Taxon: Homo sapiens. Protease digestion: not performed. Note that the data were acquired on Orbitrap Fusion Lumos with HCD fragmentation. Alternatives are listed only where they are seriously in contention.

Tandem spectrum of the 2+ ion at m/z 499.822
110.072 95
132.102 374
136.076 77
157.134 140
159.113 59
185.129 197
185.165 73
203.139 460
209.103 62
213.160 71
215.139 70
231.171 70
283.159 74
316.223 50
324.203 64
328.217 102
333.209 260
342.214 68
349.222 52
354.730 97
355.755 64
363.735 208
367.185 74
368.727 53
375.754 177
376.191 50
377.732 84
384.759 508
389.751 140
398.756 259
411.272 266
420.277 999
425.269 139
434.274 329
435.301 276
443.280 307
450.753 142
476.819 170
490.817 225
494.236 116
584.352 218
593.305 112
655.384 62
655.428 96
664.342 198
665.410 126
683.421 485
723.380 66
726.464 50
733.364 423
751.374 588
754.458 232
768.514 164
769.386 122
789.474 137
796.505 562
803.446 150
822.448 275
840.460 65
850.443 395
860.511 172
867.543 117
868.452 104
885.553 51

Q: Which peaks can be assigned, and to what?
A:
| m/z | ion |
|---|---|
| 132.10 | y1 +L |
| 203.14 | y2 +A |
| 316.22 | y3 +L |
| 435.30 | y8 2+ |
| 584.35 | b5 |
| 683.42 | b6 +V |
| 342.21 | b6 2+ |
| 796.51 | b7 +L |
| 398.76 | b7 2+ |
| 867.54 | b8 +A |
| 434.27 | b8 2+ |
| 185.13 | y2-H2O |
| 665.41 | b6-H2O |
| 333.21 | b6-H2O 2+ |
| 389.75 | b7-H2O 2+ |
| 425.27 | b8-H2O 2+ |
| 215.14 | a2 |
| 655.43 | a6 |
| 768.51 | a7 |
| 490.82 | precursor-H2O 2+ |

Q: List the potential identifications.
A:
1. EIRGKVLAL (prob. 95%)

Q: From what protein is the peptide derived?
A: Pumilio homolog 2 (PUM2, Q8TB72), residues 944 to 952.

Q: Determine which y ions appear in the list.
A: y1, y2, y3 and y8.